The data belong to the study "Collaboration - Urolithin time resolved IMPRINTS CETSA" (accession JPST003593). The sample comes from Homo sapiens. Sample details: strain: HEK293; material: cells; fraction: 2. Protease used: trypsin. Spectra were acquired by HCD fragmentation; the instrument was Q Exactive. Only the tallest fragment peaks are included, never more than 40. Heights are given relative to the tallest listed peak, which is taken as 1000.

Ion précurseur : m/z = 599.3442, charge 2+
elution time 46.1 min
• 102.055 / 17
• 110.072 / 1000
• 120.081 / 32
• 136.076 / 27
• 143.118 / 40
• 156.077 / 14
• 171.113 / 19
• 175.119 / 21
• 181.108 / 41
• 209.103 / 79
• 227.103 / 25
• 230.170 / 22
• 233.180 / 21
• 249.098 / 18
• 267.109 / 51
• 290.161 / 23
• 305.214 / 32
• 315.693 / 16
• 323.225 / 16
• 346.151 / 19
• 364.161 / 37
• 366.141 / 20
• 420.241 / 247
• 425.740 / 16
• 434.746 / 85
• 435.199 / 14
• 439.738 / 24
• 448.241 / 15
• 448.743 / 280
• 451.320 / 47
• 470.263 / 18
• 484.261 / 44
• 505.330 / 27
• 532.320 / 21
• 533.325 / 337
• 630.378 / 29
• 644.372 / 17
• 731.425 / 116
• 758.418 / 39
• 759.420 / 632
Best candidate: (+304.21)-DLPEHAVL
Conf.: good
Mods: a TMTpro tag on the N-terminus; Monoisotopic mass: 1196.6726 Da; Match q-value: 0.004; Precursor neutral mass: 1196.674 Da; Termini: one end was not made by the enzyme; Residues the ladder does not order: V7-L8
Interpreted peaks:
110.072	imm(H)
759.420	b4
533.325	b2
448.743	b5²⁺
420.241	b1
731.425	a4
209.103	int HA
267.109	int EH
484.261	b6²⁺
181.108	int HA-CO
143.118	int AV-CO
364.161	int PEH
305.214	whole tag
630.378	b3
505.330	a2
227.103	int PE
439.738	b5-H2O²⁺
346.151	int PEH-H2O
171.113	int AV
249.098	int EH-H2O
102.055	imm(E)
435.199	int PEHA